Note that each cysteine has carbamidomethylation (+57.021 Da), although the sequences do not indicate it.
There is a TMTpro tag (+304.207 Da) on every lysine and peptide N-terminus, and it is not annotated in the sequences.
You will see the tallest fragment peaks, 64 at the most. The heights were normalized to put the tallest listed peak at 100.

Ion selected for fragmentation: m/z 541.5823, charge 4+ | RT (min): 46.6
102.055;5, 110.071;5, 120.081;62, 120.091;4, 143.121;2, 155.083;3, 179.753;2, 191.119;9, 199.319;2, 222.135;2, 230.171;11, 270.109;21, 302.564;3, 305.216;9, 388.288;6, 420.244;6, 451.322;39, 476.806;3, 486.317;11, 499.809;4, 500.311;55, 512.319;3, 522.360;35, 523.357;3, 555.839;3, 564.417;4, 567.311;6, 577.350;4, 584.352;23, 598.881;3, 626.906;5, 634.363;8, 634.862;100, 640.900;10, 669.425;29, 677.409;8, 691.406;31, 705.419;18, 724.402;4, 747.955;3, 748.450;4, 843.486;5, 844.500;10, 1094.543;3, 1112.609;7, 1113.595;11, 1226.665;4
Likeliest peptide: DFKPGDLIFAK, probability 0.99
PTMs: only the fixed ones
Calculated monoisotopic mass: 2162.2921 Da
Error: +3.7 ppm
Intensity explained: 67%
Bonds covered: 9 of 10
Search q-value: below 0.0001
Protein match: PC4 and SFRS1-interacting protein (Psip1, Q99JF8)
Location: 4-14
Species: Mus musculus
Measured neutral mass: 2162.300 Da
Residues the ladder does not order: P4-G5
Annotation: 120.081: immonium F; 155.083: PG internal; 270.109: PGD internal; 305.216: tag ion; 420.244: b(1); 451.322: y(1); 500.311: b(3)^2+; 522.360: y(2); 567.311: b(2); 577.350: b(5)^2+; 634.862: b(6)^2+; 669.425: y(3); 691.406: b(7)^2+; 747.955: b(8)^2+; 748.450: b(8)^2+ isotope

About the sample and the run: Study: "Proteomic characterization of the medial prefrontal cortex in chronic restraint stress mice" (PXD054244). The sample comes from Mus musculus. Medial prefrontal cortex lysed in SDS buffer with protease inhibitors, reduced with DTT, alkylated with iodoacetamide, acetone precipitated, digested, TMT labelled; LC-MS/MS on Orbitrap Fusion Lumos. Recorded for this sample: material: medial prefrontal cortex. Proteins were digested with trypsin. The mass spectrometer was Orbitrap Fusion Lumos.